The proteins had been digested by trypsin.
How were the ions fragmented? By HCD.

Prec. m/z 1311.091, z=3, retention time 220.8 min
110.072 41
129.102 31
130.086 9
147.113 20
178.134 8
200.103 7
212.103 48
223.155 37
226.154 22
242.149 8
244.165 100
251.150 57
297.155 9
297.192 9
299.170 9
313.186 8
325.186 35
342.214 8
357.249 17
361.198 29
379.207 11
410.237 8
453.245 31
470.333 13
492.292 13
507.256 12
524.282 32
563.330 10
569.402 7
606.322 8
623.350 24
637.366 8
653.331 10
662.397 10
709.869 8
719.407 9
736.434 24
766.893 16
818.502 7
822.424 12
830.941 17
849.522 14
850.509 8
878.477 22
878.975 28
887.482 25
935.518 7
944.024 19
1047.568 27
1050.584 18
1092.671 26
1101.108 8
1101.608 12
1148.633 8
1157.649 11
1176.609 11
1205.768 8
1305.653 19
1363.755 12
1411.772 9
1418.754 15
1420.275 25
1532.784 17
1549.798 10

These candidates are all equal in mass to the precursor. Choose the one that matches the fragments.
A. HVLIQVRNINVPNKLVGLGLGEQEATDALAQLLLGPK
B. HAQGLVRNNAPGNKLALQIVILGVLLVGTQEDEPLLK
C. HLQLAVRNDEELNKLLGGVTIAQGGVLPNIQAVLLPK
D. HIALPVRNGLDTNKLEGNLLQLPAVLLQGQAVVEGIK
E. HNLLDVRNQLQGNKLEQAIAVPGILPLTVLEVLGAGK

C, that is, HLQLAVRNDEELNKLLGGVTIAQGGVLPNIQAVLLPK.

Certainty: 0.99
Matched peaks:
110.072,Imm-H
129.102,y1-H2O+
130.086,y1-NH3+
147.113,y1+
200.103,int AQ
212.103,int PN
223.155,a2+
226.154,y2-H2O+
242.149,int LQ
244.165,y2+
251.150,b2+
299.170,int QAV
313.186,int QLA
325.186,int LPN
357.249,y3+
361.198,b3-H2O+
379.207,b3+
453.245,int PNIQ
470.333,y4+
492.292,b4+
524.282,int PNIQA
563.330,b5+
569.402,y5+
623.350,int PNIQAV
653.331,b11++
662.397,b6+
709.869,b12++
766.893,b13++
818.502,b7+
822.424,b14-NH3++
830.941,b14++
878.477,b15-H2O++
878.975,b15-NH3++
887.482,b15++
935.518,b16-NH3++
944.024,b16++
1047.568,b9+
1050.584,b19++
1092.671,y10+
1101.108,b20++
1101.608,b20++ 13C
1148.633,b21-H2O++
1157.649,b21++
1176.609,b10+
1205.768,y11+
1305.653,b11+
1363.755,b26++
1411.772,b27-NH3++
1532.784,b13+